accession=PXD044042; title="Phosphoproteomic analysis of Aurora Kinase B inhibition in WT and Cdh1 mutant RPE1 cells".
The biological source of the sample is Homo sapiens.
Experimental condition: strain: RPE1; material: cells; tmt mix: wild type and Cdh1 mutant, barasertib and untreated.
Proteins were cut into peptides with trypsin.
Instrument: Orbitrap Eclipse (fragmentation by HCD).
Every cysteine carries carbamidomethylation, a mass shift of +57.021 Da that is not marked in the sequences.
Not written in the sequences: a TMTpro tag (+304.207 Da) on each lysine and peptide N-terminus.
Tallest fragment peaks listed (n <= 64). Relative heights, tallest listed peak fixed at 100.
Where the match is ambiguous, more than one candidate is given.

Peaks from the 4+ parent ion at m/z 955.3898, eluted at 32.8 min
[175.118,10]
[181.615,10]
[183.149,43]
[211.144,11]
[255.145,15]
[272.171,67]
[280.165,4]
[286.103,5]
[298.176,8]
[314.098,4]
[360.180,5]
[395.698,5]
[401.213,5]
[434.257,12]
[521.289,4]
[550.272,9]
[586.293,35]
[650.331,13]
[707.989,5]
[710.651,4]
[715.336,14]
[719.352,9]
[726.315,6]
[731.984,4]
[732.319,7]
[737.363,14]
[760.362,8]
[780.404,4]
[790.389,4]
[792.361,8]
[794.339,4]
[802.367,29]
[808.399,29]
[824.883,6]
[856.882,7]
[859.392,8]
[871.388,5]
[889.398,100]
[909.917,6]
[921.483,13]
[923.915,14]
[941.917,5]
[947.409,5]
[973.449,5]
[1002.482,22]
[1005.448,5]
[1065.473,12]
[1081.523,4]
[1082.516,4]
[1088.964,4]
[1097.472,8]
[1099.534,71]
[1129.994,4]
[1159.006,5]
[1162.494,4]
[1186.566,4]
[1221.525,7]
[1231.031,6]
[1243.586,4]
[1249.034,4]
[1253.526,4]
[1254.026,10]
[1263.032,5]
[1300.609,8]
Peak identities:
mz,ion
175.118,y1 +R
272.171,y2 +P
401.213,y3 +E
586.293,y5 +GQ
715.336,y6 +E
802.367,y7 +S
889.398,y8 +S
1002.482,y9 +I
1099.534,y10 +P
550.272,y10 2+
1186.566,y11 +S
1243.586,y12 +G
1300.609,y13 +G
434.257,b1 +E
521.289,b2 +S
650.331,b3 +E
737.363,b4 +S
808.399,b5 +A
921.483,b6 +L
792.361,b11 2+
856.882,b12 2+ +E
255.145,y2-NH3
871.388,y8-H2O
1081.523,y10-H2O
1082.516,y10-NH3
719.352,b4-H2O
790.389,b5-H2O
1005.448,b15-H3PO4 2+
780.404,a5
183.149,internal-PI-CO
211.144,internal-PI
280.165,internal-SPI-H2O
298.176,internal-SPI
Proposed peptides:
  ESESALM[Oxidation]EDRDES[Phospho]EVS[Phospho]DEGGSPISSEGQEPR (0.90)
  ESESALM[Oxidation]EDRDES[Phospho]EVSDEGGS[Phospho]PISSEGQEPR (0.05)
The peaks do not settle the modification site.
Elemental formula: C139[13C]7H235N39[15N]2O72P2S
Theoretical neutral mass: 3817.5359 Da
Explained intensity: 76%
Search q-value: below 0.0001
Precursor neutral mass: 3817.530 Da
Residues whose order the peaks leave open: M7-D11, S13-E18, G27-Q28